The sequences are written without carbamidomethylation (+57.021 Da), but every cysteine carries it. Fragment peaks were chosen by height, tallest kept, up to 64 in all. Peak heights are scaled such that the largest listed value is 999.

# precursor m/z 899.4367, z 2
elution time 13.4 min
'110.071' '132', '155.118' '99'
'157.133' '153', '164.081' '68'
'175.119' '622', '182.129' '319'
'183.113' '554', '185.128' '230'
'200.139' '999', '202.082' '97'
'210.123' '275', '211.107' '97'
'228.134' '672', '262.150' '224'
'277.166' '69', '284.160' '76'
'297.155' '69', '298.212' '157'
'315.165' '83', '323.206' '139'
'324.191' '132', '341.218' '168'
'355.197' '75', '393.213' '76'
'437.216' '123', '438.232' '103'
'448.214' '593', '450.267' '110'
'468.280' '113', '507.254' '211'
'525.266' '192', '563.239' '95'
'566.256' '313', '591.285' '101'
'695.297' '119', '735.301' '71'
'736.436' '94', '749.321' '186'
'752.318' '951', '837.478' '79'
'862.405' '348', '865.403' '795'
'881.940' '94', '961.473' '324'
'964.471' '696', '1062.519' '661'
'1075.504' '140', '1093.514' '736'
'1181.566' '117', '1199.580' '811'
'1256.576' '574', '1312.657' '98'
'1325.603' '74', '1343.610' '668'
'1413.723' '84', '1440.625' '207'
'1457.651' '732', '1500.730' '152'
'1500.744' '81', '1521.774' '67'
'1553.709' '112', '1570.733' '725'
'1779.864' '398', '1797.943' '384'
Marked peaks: 175.119 y(1) +R, 437.216 y(3) +FD, 566.256 y(4) +E, 695.297 y(5) +E, 752.318 y(6) +G, 865.403 y(7) +L, 964.471 y(8) +V, 1093.514 y(9) +E, 1256.576 y(10) +Y, 1343.610 y(11) +S, 1457.651 y(12) +N, 1570.733 y(13) +L, 228.134 b(2) +QV, 341.218 b(3) +L, 1075.504 y(9)-H2O, 1325.603 y(11)-H2O, 1440.625 y(12)-NH3, 1553.709 y(13)-NH3, 210.123 b(2)-H2O, 211.107 b(2)-NH3, 323.206 b(3)-H2O, 324.191 b(3)-NH3, 438.232 b(4)-NH3, 525.266 b(5)-NH3, 200.139 a(2), 202.082 internal-NS, 297.155 internal-LNS-H2O, 315.165 internal-LNS
Likeliest peptide: QVLNSYEVLGEEFDR, probability 99%
Modified residues: none; Formula: C79H120N20O28; Monoisotopic mass: 1796.8581 Da; Mass error: +0.4 ppm; Intensity explained: 59%; Residues the ladder does not order: Q1-V2, F13-D14

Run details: Cleaved with trypsin. Acquisition was done on Orbitrap Fusion Lumos.